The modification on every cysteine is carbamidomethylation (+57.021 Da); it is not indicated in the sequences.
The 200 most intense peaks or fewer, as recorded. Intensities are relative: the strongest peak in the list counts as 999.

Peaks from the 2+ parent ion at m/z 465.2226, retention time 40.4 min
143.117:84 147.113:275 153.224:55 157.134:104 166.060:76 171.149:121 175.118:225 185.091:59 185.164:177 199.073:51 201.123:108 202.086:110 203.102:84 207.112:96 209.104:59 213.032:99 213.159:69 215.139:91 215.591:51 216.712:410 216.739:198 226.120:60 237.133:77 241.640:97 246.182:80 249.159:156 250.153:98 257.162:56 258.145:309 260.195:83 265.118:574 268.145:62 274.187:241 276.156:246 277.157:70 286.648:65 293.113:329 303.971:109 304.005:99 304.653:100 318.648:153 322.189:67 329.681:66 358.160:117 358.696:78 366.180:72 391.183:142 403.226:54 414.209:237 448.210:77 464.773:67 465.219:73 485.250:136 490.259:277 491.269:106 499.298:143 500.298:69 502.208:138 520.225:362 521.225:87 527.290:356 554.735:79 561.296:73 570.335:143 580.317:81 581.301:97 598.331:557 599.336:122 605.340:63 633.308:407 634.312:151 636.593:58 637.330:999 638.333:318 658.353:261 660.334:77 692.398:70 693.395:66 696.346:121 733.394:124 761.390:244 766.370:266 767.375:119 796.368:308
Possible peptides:
1) YEFSEVR [99%]
Modifications: none | Chemical formula: C42H60N10O14 | Calculated monoisotopic mass: 928.4290 Da | Precursor error: +1.7 ppm | Intensity explained: 27% | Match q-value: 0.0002 | Source protein: Protein disulfide isomerase CRELD2 (CRELD2, Q2KIT5) | Taxon: Bos taurus | Order not shown by the fragments: none
Interpreted peaks:
* 175.118 = y1 +R
* 274.187 = y2 +V
* 403.226 = y3 +E
* 490.259 = y4 +S
* 637.330 = y5 +F
* 766.370 = y6 +E
* 293.113 = b2 +YE
* 257.162 = y2-NH3
* 265.118 = a2
* 465.219 = prec^2+
* 638.333 = y5 13C
* 767.375 = y6 13C

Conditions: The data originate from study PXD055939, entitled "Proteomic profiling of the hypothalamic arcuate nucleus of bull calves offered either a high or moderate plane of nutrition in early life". This sample is of Bos taurus origin. Recorded for this sample: material: hypothalamic arcuate nucleus. Protein digestion was performed with trypsin. How were the spectra acquired? On Q Exactive HF, using HCD.